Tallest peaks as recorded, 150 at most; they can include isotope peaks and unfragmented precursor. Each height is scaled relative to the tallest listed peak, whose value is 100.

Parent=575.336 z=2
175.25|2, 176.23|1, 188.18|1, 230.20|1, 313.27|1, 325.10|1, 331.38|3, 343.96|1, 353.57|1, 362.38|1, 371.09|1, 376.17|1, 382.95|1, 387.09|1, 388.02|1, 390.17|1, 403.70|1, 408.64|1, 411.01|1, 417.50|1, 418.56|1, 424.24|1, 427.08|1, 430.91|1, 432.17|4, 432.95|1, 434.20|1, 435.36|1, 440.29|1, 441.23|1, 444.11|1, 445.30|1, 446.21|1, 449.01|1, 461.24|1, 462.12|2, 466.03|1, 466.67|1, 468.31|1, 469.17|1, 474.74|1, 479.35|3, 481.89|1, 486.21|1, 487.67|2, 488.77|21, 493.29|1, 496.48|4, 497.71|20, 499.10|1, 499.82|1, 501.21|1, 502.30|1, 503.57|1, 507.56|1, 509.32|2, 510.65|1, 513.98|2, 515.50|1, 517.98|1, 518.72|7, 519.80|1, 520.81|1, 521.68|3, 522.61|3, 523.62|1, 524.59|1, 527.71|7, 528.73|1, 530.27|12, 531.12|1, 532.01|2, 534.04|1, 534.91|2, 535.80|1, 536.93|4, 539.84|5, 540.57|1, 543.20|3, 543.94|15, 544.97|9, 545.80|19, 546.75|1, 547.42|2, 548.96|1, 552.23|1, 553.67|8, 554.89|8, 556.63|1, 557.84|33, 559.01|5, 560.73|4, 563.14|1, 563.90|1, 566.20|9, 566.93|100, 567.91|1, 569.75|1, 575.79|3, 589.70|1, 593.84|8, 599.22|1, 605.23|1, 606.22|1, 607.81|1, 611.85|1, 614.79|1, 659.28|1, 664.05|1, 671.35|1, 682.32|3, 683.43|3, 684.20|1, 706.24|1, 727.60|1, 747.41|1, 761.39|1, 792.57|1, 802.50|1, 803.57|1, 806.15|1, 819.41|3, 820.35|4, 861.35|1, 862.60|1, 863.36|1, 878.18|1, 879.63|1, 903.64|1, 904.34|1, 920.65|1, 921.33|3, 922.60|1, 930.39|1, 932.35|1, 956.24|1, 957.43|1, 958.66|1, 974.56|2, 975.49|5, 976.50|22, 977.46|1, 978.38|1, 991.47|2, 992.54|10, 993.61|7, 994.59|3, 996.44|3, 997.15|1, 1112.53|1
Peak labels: 175.25: y1, 488.77: b7++, 566.20: parent-H2O++, 682.32: y6, 819.41: y7, 975.49: b7
Candidates, best first:
1. [TMT6plex]-THHTGVIR, 85%
2. another sequence or form, 15%
PTMs: a TMT 6/10/11-plex tag on the N-terminus
Matched intensity: 9%
Bonds covered: 3 of 7
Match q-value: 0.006
Source protein: Iron-sulfur cluster assembly factor IBA57, mitochondrial (Iba57, D4ADG2)
Residues: 270-277
Species: Rattus norvegicus
Precursor neutral mass: 1148.657 Da
Stretches of unproven order: H3-I7

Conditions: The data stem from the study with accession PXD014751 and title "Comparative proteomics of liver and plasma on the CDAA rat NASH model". Organism of origin: Rattus norvegicus. Recorded for this sample: strain: Han Wistar (RjHan:WI); time: 12 weeks on diet; diet: CDAA and CSAA animals mixed in one TMT plex. The peptides result from digestion with trypsin. Instrument: Orbitrap Fusion Lumos (fragmentation by CID). The fragment scans are low resolution (about ±0.5 m/z).